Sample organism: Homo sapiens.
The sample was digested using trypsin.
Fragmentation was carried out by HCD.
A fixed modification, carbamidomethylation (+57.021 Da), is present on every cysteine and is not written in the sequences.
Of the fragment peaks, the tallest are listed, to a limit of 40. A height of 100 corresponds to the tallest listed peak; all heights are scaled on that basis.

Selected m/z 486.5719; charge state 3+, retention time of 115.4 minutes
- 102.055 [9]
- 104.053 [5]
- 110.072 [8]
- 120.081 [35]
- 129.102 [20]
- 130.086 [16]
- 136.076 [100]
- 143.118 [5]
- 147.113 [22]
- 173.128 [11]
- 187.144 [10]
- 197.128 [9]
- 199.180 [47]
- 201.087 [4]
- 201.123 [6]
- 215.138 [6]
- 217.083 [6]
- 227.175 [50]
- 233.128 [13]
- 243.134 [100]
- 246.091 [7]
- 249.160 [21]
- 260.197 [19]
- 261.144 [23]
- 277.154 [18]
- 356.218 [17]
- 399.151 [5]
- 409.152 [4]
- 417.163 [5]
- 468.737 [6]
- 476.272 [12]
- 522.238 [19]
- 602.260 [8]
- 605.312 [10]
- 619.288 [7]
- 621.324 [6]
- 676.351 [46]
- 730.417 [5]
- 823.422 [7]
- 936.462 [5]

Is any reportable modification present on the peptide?
Negative.

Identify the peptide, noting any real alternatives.
  LYMNPYAESELK (0.99)

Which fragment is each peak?
147.11: y1; 260.20: y2; 476.27: y4; 605.31: y5; 676.35: y6; 936.46: y8; 468.74: y8²⁺; 277.15: b2; 522.24: b4; 619.29: b5; 129.10: y1-H2O; 130.09: y1-NH3; 602.26: b5-NH3; 249.16: a2; 201.09: internal AE; 215.14: internal EL-CO; 217.08: internal ES; 243.13: internal EL; 246.09: internal MN; 409.15: internal YMN; 417.16: internal AESE; 102.06: imm(E); 104.05: imm(M); 136.08: imm(Y)

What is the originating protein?
Intermembrane lipid transfer protein VPS13C (VPS13C, Q709C8), residues 305 to 316.